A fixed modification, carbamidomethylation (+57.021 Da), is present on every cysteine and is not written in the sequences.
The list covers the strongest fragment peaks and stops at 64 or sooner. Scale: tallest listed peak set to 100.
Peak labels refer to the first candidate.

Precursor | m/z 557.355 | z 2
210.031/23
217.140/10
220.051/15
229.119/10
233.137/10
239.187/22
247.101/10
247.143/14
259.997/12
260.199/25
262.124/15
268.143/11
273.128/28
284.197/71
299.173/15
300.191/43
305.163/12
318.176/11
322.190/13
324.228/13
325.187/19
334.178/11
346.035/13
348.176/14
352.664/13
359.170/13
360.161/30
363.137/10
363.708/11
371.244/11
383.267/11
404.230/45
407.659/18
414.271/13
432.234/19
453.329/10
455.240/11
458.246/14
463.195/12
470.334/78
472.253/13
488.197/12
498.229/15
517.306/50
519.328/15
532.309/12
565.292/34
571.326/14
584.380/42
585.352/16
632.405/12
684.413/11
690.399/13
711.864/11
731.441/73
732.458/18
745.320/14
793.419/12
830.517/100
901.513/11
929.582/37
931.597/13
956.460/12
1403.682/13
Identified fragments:
m/z 260.199: y2 +LK
m/z 470.334: y4 +PL
m/z 584.380: y5 +N
m/z 731.441: y6 +F
m/z 830.517: y7 +V
m/z 929.582: y8 +V
m/z 284.197: b3 +ALV
m/z 383.267: b4 +V
m/z 324.228: int. PLL
m/z 325.187: int. NPL
m/z 359.170: int. FNP
Peptide matches:
* ALVVFNPLLK	99%
Mods: none
Molecular formula: C55H92N12O12
Monoisotopic mass: 1112.6958 Da
Cleavages seen: 6 of 9
From protein: Small ribosomal subunit protein uS9m (MRPS9, P38120)
Taxon: Saccharomyces cerevisiae
Observed mass: 1112.695 Da
Residues the ladder does not order: A1-L2, P7-L8, L9-K10

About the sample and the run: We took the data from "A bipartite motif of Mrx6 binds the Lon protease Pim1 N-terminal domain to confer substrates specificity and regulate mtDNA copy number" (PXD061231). The sample derives from Saccharomyces cerevisiae. Experimental condition: material: mitochondria. The peptides come from proteins digested with trypsin. Instrument for these spectra: impact II. Where isotope peaks gave a fragment's charge, it was converted to its singly charged m/z.